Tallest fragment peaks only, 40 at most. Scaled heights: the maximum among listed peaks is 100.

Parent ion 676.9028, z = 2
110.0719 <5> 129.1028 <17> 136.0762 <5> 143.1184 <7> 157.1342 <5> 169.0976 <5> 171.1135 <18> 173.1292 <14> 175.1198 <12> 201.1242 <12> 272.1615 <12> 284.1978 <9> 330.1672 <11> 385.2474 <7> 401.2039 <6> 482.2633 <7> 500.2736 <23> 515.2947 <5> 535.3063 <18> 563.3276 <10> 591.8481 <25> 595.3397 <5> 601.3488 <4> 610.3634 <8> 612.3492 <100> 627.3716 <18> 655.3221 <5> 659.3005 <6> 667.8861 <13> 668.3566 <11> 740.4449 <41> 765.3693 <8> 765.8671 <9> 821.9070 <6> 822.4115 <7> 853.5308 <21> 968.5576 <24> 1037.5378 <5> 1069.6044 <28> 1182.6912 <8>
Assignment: VALTDIKPGSPVR (0.99)
Modifications: none | Calculated mass: 1351.7823 Da | Precursor error: +6.4 ppm | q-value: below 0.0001 | Species: Nitratidesulfovibrio vulgaris | Observed mass: 1351.791 Da | Residues the ladder does not order: G9-V12
Peak labels: y6 612.3492 | y7 740.4449 | y10 1069.6044 | y11 2+ 591.8481 | y9 968.5576 | b5 500.2736 | y8 853.5308 | y12 2+ 627.3716 | y10 2+ 535.3063 | b2 171.1135 | y1 175.1198 | internal-LTD 330.1672 | b3 284.1978 | y11 1182.6912 | b5-H2O 482.2633 | b4 385.2474 | a2 143.1184 | internal-ALTD 401.2039 | y5 515.2947

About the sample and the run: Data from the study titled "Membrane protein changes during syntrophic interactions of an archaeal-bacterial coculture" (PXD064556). Species listed for the study: Nitratidesulfovibrio vulgaris str. Hildenborough and Methanococcus maripaludis S2. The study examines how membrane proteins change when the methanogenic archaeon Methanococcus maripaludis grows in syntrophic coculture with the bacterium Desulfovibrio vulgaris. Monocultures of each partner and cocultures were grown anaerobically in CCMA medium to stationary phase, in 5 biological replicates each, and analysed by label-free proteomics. The sample: material: whole cells; medium: CCMA medium, anaerobic, 37 °C; time: stationary phase. Proteins were subjected to digestion with trypsin. The mass spectrometer used was Orbitrap Exploris 480, with HCD as the fragmentation method.